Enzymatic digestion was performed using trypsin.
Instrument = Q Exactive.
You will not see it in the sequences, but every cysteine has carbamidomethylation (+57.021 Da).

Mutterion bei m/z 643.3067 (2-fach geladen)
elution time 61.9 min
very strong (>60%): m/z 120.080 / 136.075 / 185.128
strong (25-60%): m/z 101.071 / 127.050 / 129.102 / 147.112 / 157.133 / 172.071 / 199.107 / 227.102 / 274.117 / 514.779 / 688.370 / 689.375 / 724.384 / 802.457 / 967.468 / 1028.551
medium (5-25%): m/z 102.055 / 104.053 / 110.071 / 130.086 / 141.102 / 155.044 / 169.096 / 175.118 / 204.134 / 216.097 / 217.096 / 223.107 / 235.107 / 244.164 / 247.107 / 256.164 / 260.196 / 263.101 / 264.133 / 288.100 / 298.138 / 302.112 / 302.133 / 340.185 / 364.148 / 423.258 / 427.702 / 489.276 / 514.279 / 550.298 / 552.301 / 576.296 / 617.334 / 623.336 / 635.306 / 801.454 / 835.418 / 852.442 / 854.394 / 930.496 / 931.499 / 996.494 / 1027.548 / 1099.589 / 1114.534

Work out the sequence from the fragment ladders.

The precursor appears at m/z 643.3067 with charge 2+; its neutral mass is 1284.599 Da.

y series, read from the C-terminus, beginning at water plus a proton (19.018):
y1 147.112: +128.094 = K
y2 260.196: +113.084 = L/I
y3 423.258: +163.062 = Y
y4 552.301: +129.043 = E
y5 623.336: +71.035 = A
y6 724.384: +101.048 = T
y7 852.442: +128.058 = Q
y8 967.468: +115.026 = D
y9 1114.534: +147.066 = F
How far from the last y ion to MH+? 171.07 = maybe G + N; order not shown

So far the sequence reads {171.07}FDQTAEYLK, with masses in place of the unread parts. Any L could be I.

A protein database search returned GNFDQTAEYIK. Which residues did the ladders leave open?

- GN: calculated 171.064, observed 171.07
Whole peptide: calculated 1284.599 Da, measured 1284.599.

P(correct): 99%
Marked peaks: 101.071 is imm Q | 102.055 is imm E | 120.080 is imm F | 129.102 is y1-H2O | 130.086 is y1-NH3 | 136.075 is imm Y | 147.112 is y1 | 155.044 is b2-NH3 | 172.071 is b2 | 260.196 is y2 | 302.112 is b3-NH3 | 302.133 is int(TAE) | 364.148 is int(AEY) | 423.258 is y3 | 552.301 is y4 | 623.336 is y5 | 724.384 is y6 | 835.418 is y7-NH3 | 852.442 is y7 | 967.468 is y8 | 1114.534 is y9
Looks chimeric with: ALAPELAQSNIR, charge 2, m/z 641.86; its peaks: 175.118 is y1 | 185.128 is b2 | 256.164 is b3 | 489.276 is y4 | 617.334 is y5 | 688.370 is y6 | 801.454 is y7 | 930.496 is y8 | 1027.548 is y9